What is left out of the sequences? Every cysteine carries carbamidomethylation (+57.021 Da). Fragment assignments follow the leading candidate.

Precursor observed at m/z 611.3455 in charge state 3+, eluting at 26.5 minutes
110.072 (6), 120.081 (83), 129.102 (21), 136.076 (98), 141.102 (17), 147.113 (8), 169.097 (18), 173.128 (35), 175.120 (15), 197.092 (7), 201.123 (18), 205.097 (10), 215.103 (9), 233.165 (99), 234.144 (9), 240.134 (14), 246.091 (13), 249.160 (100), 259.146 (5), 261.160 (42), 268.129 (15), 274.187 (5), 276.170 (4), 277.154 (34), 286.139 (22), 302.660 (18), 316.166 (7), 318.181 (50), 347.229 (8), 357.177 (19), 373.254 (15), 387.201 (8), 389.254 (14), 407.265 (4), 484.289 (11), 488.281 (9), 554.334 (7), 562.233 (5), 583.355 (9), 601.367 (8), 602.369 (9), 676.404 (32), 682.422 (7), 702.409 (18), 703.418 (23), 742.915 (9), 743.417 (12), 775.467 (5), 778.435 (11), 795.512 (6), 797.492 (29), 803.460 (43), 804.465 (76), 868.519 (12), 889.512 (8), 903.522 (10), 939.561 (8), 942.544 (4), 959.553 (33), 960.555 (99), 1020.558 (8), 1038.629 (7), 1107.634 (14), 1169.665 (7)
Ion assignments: {"110.072": "H immonium", "120.081": "F immonium", "129.102": "y1-H2O", "136.076": "Y immonium", "147.113": "y1", "234.144": "y2", "240.134": "internal-APA", "249.160": "a2", "259.146": "b2-H2O", "277.154": "b2", "316.166": "internal-PAF", "347.229": "y3", "387.201": "internal-APAF", "389.254": "y7-H2O++", "484.289": "y4", "562.233": "internal-PAFMD", "583.355": "y5", "682.422": "y6", "742.915": "y13++", "743.417": "y13++ isotope", "778.435": "y14++", "795.512": "y7", "1038.629": "y9", "1169.665": "y10"}
Proposed peptides:
#1 YIAPAFMDKLVVHLSK: almost certain
PTMs: none; Molecular formula: C87H138N20O21S; Calculated mass: 1831.0066 Da; Precursor error: +4.4 ppm; Share of listed intensity explained: 36%; Backbone bonds with an ion: 11 of 15; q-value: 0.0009; Precursor neutral mass: 1831.015 Da; Peptide ends: one end was not made by the enzyme

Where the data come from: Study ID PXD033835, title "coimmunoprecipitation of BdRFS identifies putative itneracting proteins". The biological material was derived from Brachypodium distachyon. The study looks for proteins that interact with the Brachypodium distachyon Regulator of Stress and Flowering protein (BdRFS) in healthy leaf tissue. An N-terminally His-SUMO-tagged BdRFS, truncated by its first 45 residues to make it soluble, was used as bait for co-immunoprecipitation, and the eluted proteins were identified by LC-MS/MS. Sample conditions: material: leaf; health: healthy; extract: co-immunoprecipitation eluate, in-gel trypsin digest. Proteins were digested with trypsin. Acquisition details: instrument Q Exactive HF, fragmentation HCD.